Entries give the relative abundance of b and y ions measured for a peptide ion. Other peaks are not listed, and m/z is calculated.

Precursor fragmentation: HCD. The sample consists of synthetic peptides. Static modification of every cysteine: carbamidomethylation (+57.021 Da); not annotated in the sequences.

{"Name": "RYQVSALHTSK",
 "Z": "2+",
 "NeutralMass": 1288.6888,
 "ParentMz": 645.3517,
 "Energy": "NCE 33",
 "mz": [147.113,234.145,320.172,335.193,448.230,472.251,478.259,528.783,547.299,572.299,585.336,656.373,705.368,743.405,818.452,955.511,1056.558,1133.595],
 "intensity": [25,36,3,66,2,20,66,61,6,35,4,3,25,4,100,55,12,3],
 "annotation": ["y1","y2","b2","y3","b3","y4","b8 2+","b9 2+","b4","b10 2+","y5","y6","b6","y7","b7","b8","b9","y10"]}

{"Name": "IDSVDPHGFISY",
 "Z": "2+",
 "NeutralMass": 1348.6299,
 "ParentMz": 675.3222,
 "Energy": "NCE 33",
 "mz": [182.081,229.118,269.113,316.150,382.197,415.219,484.727,517.751,529.266,530.246,561.267,586.287,627.298,723.346,764.357,820.399,935.426,968.447,1034.494,1081.531,1121.526,1168.563,1236.553],
 "intensity": [81,89,82,29,3,1,1,5,1,6,1,2,1,22,5,100,13,33,7,12,16,3,14],
 "annotation": ["y1","b2","y2","b3","y3","b4","b9 2+","y9 2+","y4","b5","y10 2+","y5","b6","y6","b7","y7","y8","b9","y9","b10","y10","b11","y11"]}

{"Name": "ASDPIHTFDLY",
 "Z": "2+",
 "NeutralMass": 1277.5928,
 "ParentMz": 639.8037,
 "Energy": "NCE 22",
 "mz": [159.076,182.081,274.103,295.165,371.156,410.192,435.211,484.240,492.725,503.256,549.267,557.261,560.769,604.285,621.299,658.308,722.347,795.367,869.415,908.451,984.442,1005.504,1097.526,1120.531,1207.563],
 "intensity": [10,100,11,24,2,3,1,3,19,10,44,1,5,3,6,1,4,5,6,1,49,21,71,10,1],
 "annotation": ["b2","y1","b3","y2","b4","y3","b8 2+","b5","b9 2+","y8 2+","b10 2+","y4","y9 2+","y10 2+","b6","y5","b7","y6","b8","y7","b9","y8","b10","y9","y10"]}

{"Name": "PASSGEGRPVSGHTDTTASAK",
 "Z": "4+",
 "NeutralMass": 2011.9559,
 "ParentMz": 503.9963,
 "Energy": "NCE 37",
 "mz": [147.113,169.097,218.150,256.129,305.182,343.161,371.678,376.219,407.199,440.881,466.228,469.738,477.267,479.224,494.738,495.587,512.906,513.254,538.254,541.765,546.589,557.608,578.314,586.619,610.294,615.629,636.315,639.308,660.818,693.341,718.332,742.876,794.389,807.398,835.908,879.424,922.940,1075.501,1082.522],
 "intensity": [82,100,42,29,55,6,8,20,4,4,12,7,21,16,4,4,8,10,10,13,4,10,51,24,29,41,13,22,18,50,30,21,72,11,51,40,20,7,7],
 "annotation": ["y1","b2","y2","b3","y3","b4","b8 2+","y4","b13 3+","b14 3+","y9 2+","b10 2+","y5","b15 3+","y10 2+","y15 3+","b16 3+","b11 2+","y11 2+","b12 2+","b17 3+","y17 3+","y6","y18 3+","b13 2+","y19 3+","y13 2+","y20 3+","b14 2+","y7","b15 2+","y15 2+","y8","y16 2+","y17 2+","y18 2+","y19 2+","y11","b12"]}

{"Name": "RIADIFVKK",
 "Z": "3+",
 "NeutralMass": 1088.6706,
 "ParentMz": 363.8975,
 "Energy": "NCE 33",
 "mz": [147.113,187.642,261.176,270.192,275.208,317.718,341.230,374.276,375.231,456.257,521.345,569.341,716.409],
 "intensity": [9,1,2,7,20,1,12,10,1,100,12,11,2],
 "annotation": ["y1","y3 2+","y4 2+","b2","y2","y5 2+","b3","y3","y6 2+","b4","y4","b5","b6"]}

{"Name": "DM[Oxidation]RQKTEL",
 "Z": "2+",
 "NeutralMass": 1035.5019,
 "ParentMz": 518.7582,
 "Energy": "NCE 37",
 "mz": [132.102,261.145,388.690,419.171,453.211,461.245,547.229,675.324,774.447,776.372],
 "intensity": [100,21,49,48,30,51,54,69,24,20],
 "annotation": ["y1","y2","b6 2+","b3","b7 2+","y7 2+","b4","b5","y6","b6"]}

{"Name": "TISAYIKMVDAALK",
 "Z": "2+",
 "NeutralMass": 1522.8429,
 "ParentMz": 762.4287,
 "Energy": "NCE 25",
 "mz": [147.113,215.139,260.197,302.171,331.234,373.208,374.207,402.271,494.797,517.298,536.271,576.328,597.315,611.847,616.366,632.834,649.356,655.363,711.905,747.407,777.451,875.502,908.491,988.586,1007.559,1122.586,1151.649,1193.623,1222.686,1264.661,1309.718,1377.745],
 "intensity": [26,35,20,11,5,13,2,43,2,9,17,10,5,17,10,5,9,100,7,33,3,44,7,28,7,23,19,4,8,12,38,10],
 "annotation": ["y1","b2","y2","b3","y3","b4","y7 2+","y4","y9 2+","y5","b5","y10 2+","b11 2+","y11 2+","y6","b12 2+","b6","y12 2+","y13 2+","y7","b7","y8","b8","y9","b9","b10","y10","b11","y11","b12","y12","b13"]}

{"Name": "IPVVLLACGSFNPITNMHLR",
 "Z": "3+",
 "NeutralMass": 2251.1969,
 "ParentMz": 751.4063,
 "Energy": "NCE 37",
 "mz": [175.119,211.144,288.203,310.213,409.281,491.269,522.365,556.302,635.449,670.345,771.393,884.477,981.530],
 "intensity": [46,36,19,19,35,22,33,8,7,19,69,19,100],
 "annotation": ["y1","b2","y2","b3","b4","y8 2+","b5","y4","b6","y5","y6","y7","y8"]}